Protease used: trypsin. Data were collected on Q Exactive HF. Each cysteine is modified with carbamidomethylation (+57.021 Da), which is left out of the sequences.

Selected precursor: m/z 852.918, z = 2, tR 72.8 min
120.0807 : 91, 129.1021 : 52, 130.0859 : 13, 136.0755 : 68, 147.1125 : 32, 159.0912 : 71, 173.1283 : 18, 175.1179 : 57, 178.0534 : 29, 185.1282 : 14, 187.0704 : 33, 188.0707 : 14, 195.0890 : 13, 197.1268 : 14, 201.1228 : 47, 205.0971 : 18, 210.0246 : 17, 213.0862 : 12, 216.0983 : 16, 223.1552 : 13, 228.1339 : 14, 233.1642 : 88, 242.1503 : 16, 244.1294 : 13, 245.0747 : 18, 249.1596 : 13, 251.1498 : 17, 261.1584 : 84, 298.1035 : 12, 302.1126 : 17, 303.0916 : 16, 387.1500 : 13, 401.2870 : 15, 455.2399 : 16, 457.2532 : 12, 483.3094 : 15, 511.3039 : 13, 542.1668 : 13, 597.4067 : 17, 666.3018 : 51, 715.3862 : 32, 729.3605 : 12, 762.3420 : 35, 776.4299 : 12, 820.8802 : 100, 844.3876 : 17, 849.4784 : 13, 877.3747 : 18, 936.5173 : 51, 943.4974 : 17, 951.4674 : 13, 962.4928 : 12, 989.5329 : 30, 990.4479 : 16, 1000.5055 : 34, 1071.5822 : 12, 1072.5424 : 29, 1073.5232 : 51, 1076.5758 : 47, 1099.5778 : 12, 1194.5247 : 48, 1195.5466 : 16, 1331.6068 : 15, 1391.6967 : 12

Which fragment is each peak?
immonium F (120.0807), immonium W (159.0912), y1 (205.0971), a2 (233.1642), b2 (261.1584), y2-NH3 (302.1126), internal IHGF (455.2399), a4 (483.3094), b4 (511.3039), y11(2+) (666.3018), b6 (715.3862), y6 (762.3420), y7 (877.3747), b8 (943.4974), y8 (990.4479), b9 (1071.5822), y10 (1194.5247), y11 (1331.6068)

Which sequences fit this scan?
FIIHGFIDKGEENW
Assignment confidence: very strong, 99%